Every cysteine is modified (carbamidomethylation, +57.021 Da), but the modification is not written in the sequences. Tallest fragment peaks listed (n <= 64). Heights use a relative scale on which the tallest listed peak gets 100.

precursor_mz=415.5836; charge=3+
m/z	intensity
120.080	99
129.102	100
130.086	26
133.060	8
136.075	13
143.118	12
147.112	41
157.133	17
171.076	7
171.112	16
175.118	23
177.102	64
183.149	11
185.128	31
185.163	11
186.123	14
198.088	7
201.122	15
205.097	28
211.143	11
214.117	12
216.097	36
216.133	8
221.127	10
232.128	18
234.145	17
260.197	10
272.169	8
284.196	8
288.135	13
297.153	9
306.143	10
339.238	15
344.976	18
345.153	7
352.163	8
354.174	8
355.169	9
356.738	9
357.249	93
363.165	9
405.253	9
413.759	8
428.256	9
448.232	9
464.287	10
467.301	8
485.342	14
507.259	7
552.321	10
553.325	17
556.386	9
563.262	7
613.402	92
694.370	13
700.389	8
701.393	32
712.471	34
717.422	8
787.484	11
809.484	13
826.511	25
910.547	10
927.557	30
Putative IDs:
* IGFTNVGAKPLK | confident, 99%
Modifications: none
Monoisotopic mass: 1243.7289 Da
Mass error: +0.1 ppm
Cleavages seen: 10 of 11
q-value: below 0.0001
Protein: Large ribosomal subunit protein uL15m (MRPL10, P36520)
Protein positions: 120-131
Observed mass: 1243.729 Da
Order not shown by the fragments: I1-G2
Labelled peaks: y1 = 147.112, y2 = 260.197, y3 = 357.249, y4 = 485.342, y5 = 556.386, y6 = 613.402, y7 = 712.471, y7^2 = 356.738, y8 = 826.511, y8^2 = 413.759, y9 = 927.557, y9^2 = 464.287, b2 = 171.112, y1-H2O = 129.102, y1-NH3 = 130.086, y3-H2O = 339.238, y8-NH3 = 809.484, a2 = 143.118, GF-CO internal = 177.102, PL-CO internal = 183.149, NV-CO internal = 186.123, TN-H2O internal = 198.088, GF internal = 205.097, PL internal = 211.143, NV internal = 214.117, TN internal = 216.097, GFT-H2O internal = 288.135, GFT internal = 306.143, FTN-H2O internal = 345.153, FTN internal = 363.165, immonium F = 120.080

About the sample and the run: Organism(s): Saccharomyces cerevisiae. Sample details: method: Orbitrap Fusion Lumos, C-terminal FLAG tag dataset. Enzyme used for proteolysis: trypsin.